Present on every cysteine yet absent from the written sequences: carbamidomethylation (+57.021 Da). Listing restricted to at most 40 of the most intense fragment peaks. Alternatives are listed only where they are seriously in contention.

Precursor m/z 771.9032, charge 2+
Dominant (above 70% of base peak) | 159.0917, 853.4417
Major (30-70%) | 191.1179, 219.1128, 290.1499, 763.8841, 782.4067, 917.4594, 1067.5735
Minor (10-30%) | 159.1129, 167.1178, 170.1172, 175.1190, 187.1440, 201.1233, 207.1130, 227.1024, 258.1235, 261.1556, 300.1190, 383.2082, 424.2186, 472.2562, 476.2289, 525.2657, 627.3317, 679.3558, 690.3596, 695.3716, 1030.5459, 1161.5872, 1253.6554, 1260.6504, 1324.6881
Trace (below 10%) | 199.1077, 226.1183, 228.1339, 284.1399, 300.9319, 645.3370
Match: AFAWK[hydroxyisobutyryl]ASGLTYNK
Probability: 0.90
Elemental formula: C73H107N17O20; Monoisotopic mass: 1541.7878 Da; Mass error: +2.6 ppm; Intensity explained: 64%; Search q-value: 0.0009; Observed mass: 1541.792 Da
Fragment matches: 159.0917 immonium W | 191.1179 a2 | 219.1128 b2 | 258.1235 internal AW | 261.1556 y2 | 290.1499 b3 | 424.2186 y3 | 472.2562 internal AWK[hydroxyisobutyryl] | 476.2289 b4 | 525.2657 y4 | 627.3317 y10++ | 690.3596 b5 | 695.3716 y6 | 782.4067 y7 | 853.4417 y8 | 1067.5735 y9 | 1253.6554 y10 | 1324.6881 y11

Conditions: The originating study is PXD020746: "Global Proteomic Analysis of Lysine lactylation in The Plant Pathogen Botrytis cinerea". Proteome-wide survey of lysine lactylation in the necrotrophic plant pathogen Botrytis cinerea. Mycelial proteins from a pooled set of cultures were digested, lactylated peptides were enriched with a pan anti-lactyllysine antibody and identified by LC-MS/MS; there is no comparison between conditions. Digestion was done with trypsin. Which instrument and fragmentation? Q Exactive HF and HCD.